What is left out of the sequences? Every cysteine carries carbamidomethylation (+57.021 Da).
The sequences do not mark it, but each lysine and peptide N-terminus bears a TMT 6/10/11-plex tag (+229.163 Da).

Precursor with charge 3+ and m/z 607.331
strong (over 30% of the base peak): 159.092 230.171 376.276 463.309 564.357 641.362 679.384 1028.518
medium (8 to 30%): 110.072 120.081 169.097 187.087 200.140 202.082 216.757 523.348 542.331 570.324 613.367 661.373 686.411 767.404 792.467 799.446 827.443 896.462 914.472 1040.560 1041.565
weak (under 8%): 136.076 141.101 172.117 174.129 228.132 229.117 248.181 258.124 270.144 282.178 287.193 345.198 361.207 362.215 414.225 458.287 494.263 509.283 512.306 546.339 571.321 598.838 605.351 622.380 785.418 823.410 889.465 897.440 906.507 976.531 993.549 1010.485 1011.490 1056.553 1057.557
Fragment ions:
mz,ion
159.092,imm. W
202.082,SN internal
229.117,ID internal
230.171,whole tag
258.124,WA internal
287.193,b_1
376.276,y_1
463.309,y_2
542.331,a_3
564.357,y_3
570.324,b_3
613.367,a_4
641.362,b_4
661.373,y_4-H2O
679.384,y_4
767.404,y_11^2+
792.467,y_5
799.446,a_5
827.443,b_5
896.462,b_6-H2O
906.507,y_6
914.472,b_6
993.549,y_7
1011.490,b_7-NH3
1028.518,b_7
Interpretation: GPWAWSNIDTSK
How sure: 99%
Also possible: -
Molecular formula: C78[13C]8H128N18[15N]2O23; Intensity explained: 72%; Bond coverage: 10 of 11; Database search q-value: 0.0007; Precursor neutral mass: 1818.971 Da; Cleavage: one end was not made by the enzyme

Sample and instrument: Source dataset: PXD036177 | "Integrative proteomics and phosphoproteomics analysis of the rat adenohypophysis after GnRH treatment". Taxonomy: Rattus norvegicus. Experimental condition: material: adenohypophysis; multiplexed conditions: negative control and GnRH (gonadorelin) treated. Enzymatic digestion was performed using trypsin. How were the spectra acquired? On Q Exactive HF, using HCD.